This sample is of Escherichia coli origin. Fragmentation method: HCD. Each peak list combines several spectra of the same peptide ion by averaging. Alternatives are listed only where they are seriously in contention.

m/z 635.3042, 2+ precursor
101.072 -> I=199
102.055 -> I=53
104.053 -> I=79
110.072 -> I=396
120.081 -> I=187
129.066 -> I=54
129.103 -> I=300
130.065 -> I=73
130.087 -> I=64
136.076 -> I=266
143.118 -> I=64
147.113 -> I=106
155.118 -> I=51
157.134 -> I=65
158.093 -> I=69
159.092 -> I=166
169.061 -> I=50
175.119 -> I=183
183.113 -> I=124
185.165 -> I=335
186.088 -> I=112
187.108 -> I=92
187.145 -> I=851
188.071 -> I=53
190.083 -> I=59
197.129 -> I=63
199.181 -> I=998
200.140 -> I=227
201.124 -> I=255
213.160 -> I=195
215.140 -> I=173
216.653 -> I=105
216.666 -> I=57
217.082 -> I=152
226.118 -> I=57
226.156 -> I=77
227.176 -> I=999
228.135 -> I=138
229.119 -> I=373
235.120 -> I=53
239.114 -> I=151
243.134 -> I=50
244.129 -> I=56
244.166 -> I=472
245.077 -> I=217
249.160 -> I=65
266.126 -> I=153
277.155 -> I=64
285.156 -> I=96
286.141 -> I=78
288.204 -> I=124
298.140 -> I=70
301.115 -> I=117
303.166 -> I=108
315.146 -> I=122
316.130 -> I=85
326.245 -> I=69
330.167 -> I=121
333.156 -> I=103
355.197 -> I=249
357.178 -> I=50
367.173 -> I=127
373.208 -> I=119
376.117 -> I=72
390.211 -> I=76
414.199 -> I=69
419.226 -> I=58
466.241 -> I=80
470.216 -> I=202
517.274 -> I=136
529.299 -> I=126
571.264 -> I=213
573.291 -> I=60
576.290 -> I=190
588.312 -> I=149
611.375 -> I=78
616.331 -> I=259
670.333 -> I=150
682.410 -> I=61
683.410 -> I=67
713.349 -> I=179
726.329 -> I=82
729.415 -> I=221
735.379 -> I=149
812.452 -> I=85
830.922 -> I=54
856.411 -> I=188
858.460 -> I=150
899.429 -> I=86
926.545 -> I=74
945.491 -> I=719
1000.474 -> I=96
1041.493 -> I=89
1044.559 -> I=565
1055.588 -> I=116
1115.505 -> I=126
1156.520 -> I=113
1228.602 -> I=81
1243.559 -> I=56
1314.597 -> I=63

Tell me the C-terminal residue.
The residue is tryptophan (W).

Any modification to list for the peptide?
No, none to report.

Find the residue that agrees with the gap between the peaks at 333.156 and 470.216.
gap=137.060; residue=histidine (H); residue mass=137.059

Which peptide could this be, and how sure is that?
{"IDGQWVTHQW": "99%"}

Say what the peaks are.
y_2: 333.156
y_3: 470.216
y_4: 571.264
y_5: 670.333
y_6: 856.411
y_8: 1041.493
y_9: 1156.520
b_2: 229.119
b_3: 286.141
b_4: 414.199
y_2-H2O: 315.146
y_2-NH3: 316.130
a_2: 201.124
imm(Q): 101.072
imm(H): 110.072
imm(W): 159.092